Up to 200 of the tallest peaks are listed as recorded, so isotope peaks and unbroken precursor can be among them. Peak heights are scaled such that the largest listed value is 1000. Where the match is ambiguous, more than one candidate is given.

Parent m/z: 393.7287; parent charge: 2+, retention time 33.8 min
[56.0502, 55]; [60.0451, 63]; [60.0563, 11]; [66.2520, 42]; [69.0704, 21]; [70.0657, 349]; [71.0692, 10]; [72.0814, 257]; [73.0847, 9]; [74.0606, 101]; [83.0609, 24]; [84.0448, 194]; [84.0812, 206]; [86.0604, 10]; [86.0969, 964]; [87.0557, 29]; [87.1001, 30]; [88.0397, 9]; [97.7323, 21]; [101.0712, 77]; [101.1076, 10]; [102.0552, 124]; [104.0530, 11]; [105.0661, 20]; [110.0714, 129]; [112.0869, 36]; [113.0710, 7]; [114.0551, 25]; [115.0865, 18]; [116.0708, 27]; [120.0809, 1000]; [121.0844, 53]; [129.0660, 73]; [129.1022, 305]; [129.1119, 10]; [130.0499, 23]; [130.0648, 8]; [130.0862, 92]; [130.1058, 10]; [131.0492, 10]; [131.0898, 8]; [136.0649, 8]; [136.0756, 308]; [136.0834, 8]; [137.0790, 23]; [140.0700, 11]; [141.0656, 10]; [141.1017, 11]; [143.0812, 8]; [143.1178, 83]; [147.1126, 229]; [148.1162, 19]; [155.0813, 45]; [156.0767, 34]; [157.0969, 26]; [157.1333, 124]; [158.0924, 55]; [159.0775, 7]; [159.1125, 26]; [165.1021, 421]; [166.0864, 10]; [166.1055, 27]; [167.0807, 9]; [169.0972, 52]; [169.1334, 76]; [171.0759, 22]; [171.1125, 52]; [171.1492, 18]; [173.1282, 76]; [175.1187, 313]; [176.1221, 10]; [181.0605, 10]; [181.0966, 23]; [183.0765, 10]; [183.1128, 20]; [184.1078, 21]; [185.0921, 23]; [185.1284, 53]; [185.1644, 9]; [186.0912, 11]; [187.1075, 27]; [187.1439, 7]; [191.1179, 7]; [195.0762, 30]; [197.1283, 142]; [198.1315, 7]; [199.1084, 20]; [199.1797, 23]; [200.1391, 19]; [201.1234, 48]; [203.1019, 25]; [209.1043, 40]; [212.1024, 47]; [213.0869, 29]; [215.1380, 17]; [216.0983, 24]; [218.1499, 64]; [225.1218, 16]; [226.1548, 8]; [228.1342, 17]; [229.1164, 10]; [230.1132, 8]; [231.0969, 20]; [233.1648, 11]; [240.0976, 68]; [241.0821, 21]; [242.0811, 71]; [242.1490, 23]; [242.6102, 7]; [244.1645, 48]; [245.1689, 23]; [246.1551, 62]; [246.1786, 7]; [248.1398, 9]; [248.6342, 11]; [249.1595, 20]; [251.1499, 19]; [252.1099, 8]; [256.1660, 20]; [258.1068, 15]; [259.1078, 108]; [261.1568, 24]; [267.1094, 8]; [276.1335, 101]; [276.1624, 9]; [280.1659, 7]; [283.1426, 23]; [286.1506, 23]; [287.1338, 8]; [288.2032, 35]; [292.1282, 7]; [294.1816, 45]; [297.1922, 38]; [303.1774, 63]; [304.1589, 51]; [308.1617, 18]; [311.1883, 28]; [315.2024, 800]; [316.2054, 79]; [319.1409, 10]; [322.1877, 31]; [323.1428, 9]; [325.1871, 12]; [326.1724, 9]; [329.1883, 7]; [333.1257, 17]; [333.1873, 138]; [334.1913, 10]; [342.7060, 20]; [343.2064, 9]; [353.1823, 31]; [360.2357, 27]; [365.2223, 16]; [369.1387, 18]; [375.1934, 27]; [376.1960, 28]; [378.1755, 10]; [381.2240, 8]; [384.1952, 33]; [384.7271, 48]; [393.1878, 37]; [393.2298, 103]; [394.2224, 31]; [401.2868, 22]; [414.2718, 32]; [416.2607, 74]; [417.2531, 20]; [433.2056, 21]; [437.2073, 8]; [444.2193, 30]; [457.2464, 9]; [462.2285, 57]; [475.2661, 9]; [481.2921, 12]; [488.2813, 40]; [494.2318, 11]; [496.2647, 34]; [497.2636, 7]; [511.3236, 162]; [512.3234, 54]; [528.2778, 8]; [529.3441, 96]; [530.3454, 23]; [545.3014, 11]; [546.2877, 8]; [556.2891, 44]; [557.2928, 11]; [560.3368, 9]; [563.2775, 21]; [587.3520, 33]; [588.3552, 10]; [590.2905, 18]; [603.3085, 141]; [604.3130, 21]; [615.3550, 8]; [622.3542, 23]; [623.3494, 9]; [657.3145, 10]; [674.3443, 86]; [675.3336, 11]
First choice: FQPVPAK (prob. 0.95)
Modifications: none
Chemical formula: C38H59N9O9
Monoisotopic mass: 785.4436 Da
Precursor mass error: -0.9 ppm
Cleavages seen: 5 of 6
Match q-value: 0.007
Source protein: [F-actin]-monooxygenase MICAL3 (Mical3, Q8CJ19)
Position in protein: 1280-1286
Order not shown by the fragments: F1-Q2
Peak labels:
* 70.07 = P immonium
* 71.07 = P immonium iso1
* 72.08 = V immonium
* 73.08 = V immonium iso1
* 84.04 = Q-NH3 immonium
* 84.08 = K-NH3 immonium
* 101.07 = Q immonium
* 101.11 = K immonium
* 120.08 = F immonium
* 121.08 = F immonium iso1
* 129.10 = y1-H2O
* 130.09 = y1-NH3
* 131.09 = y1-NH3 iso1
* 147.11 = y1
* 148.12 = y1 iso1
* 200.14 = y2-H2O
* 201.12 = y2-NH3
* 218.15 = y2
* 248.14 = a2
* 256.17 = y5^2
* 259.11 = b2-NH3
* 276.13 = b2
* 294.18 = int PVP
* 297.19 = y3-H2O
* 315.20 = y3
* 316.21 = y3 iso1
* 325.19 = int QPV
* 384.73 = p-H2O^2
* 414.27 = y4
* 511.32 = y5
* 512.32 = y5 iso1
* 622.35 = y6-NH3

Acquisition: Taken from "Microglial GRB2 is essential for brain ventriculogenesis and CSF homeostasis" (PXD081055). Sampled organism(s): Mus musculus. Experimental condition: material: whole brain; genotype: wild type (Grb2 fl/fl control). Digested with trypsin. The instrument in this experiment was Q Exactive Plus; ions were fragmented by HCD.